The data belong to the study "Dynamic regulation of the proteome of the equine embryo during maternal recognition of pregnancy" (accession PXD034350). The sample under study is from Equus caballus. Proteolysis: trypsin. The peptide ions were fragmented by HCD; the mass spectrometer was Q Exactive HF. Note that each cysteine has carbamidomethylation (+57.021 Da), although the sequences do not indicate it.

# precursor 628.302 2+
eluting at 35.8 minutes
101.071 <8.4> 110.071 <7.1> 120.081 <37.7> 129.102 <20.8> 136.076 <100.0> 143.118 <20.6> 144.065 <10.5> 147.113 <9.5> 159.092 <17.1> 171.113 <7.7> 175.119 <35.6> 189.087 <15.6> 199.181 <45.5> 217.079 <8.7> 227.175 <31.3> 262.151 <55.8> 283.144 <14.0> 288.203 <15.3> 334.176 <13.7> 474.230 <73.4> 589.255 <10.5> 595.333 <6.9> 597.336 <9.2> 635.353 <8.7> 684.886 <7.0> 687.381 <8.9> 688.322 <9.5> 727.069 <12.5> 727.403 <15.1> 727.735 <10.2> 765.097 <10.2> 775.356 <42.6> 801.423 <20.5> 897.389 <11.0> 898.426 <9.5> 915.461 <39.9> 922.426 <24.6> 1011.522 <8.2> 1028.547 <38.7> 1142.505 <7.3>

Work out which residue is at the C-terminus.
R, arginine.

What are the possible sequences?
LGYFSVDPDSR
Probability correct: 99%
Alternatives: -

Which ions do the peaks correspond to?
120.081 (immonium F), 136.076 (immonium Y), 143.118 (a2), 171.113 (b2), 175.119 (y1), 262.151 (y2), 334.176 (b3), 474.230 (y4), 589.255 (y5), 688.322 (y6), 775.356 (y7), 922.426 (y8), 1142.505 (y10)

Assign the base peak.
At m/z 136.076: immonium Y, corresponding to the immonium ion of tyrosine.

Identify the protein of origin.
Glutamine--tRNA ligase (QARS1, F6WN90), residues 717 to 727.